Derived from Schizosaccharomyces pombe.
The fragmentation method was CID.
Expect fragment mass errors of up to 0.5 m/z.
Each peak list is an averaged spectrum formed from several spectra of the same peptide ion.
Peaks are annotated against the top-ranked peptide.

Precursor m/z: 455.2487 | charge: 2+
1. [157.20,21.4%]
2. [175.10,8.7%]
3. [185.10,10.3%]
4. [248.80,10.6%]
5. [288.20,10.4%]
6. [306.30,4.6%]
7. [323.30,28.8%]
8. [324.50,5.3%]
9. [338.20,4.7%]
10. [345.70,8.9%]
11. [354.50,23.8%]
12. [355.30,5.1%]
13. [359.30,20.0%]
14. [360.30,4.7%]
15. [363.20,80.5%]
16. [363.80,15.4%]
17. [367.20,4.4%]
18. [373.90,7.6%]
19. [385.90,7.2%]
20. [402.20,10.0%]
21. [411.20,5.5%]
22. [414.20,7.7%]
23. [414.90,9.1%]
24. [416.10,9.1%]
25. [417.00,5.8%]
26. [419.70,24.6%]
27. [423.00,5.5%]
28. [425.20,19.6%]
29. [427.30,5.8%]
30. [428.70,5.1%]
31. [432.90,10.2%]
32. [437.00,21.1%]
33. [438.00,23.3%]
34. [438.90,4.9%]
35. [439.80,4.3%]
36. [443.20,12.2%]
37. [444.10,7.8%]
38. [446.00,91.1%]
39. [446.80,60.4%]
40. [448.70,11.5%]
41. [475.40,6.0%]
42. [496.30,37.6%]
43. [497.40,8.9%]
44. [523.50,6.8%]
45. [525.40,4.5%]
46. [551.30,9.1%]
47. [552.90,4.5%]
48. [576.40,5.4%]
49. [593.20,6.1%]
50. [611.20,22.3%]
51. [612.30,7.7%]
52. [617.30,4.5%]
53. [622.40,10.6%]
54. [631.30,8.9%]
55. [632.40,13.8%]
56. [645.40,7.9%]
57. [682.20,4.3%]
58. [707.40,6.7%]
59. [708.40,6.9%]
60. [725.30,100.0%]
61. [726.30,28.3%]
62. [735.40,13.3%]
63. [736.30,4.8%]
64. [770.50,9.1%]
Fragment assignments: 157.20 -> a2 or y1-H2O | 175.10 -> y1 | 185.10 -> b2 | 248.80 -> y4^2 | 288.20 -> y2 | 306.30 -> y5^2 | 359.30 -> y3 | 360.30 -> y3 13C | 363.20 -> y6^2 | 414.20 -> b4 | 419.70 -> y7^2 | 446.00 -> p-H2O^2 | 496.30 -> y4 | 497.40 -> y4 13C | 551.30 -> b5 | 611.20 -> y5 | 612.30 -> y5 13C | 622.40 -> b6 | 708.40 -> y6-NH3 | 725.30 -> y6 | 726.30 -> y6 13C | 735.40 -> b7 | 736.30 -> b7 13C
Assignment: AINDHALR (99%)
PTMs: none
Formula: C38H64N14O12
Calculated monoisotopic mass: 908.4828 Da
Explained intensity: 56%
Protein: Histidinol dehydrogenase (his2, Q9P777)
Position in protein: 293-300
Species: Schizosaccharomyces pombe
Order not fixed by the main ion series: none